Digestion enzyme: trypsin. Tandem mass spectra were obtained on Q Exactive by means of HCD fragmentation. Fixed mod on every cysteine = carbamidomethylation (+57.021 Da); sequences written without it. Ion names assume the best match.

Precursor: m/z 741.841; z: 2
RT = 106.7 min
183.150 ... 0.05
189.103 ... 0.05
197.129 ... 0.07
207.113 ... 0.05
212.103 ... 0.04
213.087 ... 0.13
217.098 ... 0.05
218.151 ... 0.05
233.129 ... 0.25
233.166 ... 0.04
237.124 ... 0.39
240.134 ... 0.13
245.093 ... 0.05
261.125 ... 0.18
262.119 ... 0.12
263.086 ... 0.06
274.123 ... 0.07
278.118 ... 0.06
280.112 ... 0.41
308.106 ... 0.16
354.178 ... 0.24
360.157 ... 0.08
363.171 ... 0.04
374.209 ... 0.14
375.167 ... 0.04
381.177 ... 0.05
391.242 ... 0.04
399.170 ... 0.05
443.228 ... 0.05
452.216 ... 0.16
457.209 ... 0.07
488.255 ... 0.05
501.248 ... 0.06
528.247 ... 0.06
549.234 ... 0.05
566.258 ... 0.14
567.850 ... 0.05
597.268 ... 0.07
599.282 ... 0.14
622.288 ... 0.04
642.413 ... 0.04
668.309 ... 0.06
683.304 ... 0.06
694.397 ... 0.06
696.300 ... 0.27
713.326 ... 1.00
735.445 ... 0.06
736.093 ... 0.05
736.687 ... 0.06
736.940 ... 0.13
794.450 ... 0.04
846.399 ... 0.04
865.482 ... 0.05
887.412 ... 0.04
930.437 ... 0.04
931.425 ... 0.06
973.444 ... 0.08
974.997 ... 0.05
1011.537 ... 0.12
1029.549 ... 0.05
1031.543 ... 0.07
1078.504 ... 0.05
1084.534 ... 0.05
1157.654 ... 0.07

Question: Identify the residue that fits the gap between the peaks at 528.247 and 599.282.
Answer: The residue matching the gap of 71.035 is alanine (A), residue mass 71.037.

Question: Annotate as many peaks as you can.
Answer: 237.124 y2, 240.134 PAA internal, 354.178 PAAN internal, 360.157 b3, 374.209 PYL internal, 375.167 NPY internal, 381.177 PDPA internal, 452.216 PDPAA internal, 457.209 b4, 488.255 NPYL internal, 528.247 b5, 566.258 PDPAAN internal, 599.282 b6, 696.300 b7-17, 713.326 b7, 973.444 b9

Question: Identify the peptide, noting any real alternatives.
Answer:
1. FPDPAANPYLCFA, 0.99

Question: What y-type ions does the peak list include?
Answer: y2.

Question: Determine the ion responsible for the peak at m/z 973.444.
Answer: The peak at m/z 973.444 is the ion b9, which here means the first 9 residues (FPDPAANPY), charge 1+.

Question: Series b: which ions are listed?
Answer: b3, b4, b5, b6, b7 and b9.

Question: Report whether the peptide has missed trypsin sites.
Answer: None.